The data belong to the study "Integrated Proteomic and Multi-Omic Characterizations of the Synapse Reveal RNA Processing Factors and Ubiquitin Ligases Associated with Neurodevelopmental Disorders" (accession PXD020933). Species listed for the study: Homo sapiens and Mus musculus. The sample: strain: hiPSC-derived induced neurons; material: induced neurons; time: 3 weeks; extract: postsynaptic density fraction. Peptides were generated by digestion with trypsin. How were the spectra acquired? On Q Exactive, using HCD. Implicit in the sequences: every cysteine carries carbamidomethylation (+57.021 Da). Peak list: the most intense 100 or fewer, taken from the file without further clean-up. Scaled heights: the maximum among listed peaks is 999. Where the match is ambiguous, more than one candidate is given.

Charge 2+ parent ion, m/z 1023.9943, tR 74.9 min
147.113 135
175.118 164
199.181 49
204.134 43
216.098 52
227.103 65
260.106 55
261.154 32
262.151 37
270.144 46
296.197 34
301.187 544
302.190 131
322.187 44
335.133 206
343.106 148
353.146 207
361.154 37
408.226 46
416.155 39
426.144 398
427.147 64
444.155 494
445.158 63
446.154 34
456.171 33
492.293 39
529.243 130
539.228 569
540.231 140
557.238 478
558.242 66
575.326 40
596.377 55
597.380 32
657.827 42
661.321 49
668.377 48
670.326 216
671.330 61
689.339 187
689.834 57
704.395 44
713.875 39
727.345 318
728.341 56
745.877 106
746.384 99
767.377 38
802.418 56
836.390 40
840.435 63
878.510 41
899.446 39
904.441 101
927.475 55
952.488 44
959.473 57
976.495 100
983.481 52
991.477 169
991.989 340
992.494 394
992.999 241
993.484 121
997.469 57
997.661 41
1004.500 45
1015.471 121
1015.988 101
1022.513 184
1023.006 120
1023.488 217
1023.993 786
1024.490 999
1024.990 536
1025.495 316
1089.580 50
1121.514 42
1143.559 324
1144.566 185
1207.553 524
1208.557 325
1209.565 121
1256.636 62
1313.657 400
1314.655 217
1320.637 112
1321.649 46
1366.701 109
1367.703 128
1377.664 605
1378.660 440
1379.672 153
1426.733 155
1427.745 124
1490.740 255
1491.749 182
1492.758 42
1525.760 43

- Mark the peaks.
  * 1024.490 = parent(2+) isotope
* 1023.993 = parent(2+)
* 1377.664 = y12
* 539.228 = b5-18
* 1024.990 = parent(2+) 2nd isotope
* 1207.553 = y10
* 444.155 = b4
* 557.238 = b5
* 1378.660 = y12 isotope
* 1313.657 = y12-64
* 426.144 = b4-18
* 992.494 = parent-64(2+) isotope
* 991.989 = parent-64(2+)
* 1208.557 = y10 isotope
* 1143.559 = y10-64
* 727.345 = b7
* 1025.495 = parent(2+) 3rd isotope
* 1490.740 = y13
* 992.999 = parent-64(2+) 2nd isotope
* 1314.655 = y12-64 isotope
* 670.326 = b6
* 689.339 = y12(2+)
* 1144.566 = y10-64 isotope
* 1491.749 = y13 isotope
* 991.477 = y8
* 175.118 = y1
* 1379.672 = y12 2nd isotope
* 343.106 = b3
* 540.231 = b5-18 isotope
* 529.243 = a5
* 1209.565 = y10 2nd isotope
* 1015.471 = parent-17(2+)
* 1320.637 = y11
* 745.877 = y13(2+)
* 904.441 = y7
* 746.384 = y13(2+) isotope
* 558.242 = b5 isotope
* 427.147 = b4-18 isotope
* 445.158 = b4 isotope
* 840.435 = b8
* 1256.636 = y11-64
* 671.330 = b6 isotope
* 689.834 = y12(2+) isotope
* 959.473 = y17-18(2+)
* 802.418 = y14(2+)
* 927.475 = b9
* 1321.649 = y11 isotope
* 322.187 = y2
* 1492.758 = y13 2nd isotope
* 575.326 = y5-64
* 713.875 = y13-64(2+)
* 492.293 = y4
* 767.377 = y6

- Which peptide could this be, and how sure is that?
  (pyro)-QACTLLGISESHQM(ox)GIFR
Confidence: very high

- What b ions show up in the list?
  b3, b4, b5, b6, b7, b8 and b9.

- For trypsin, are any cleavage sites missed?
  Zero.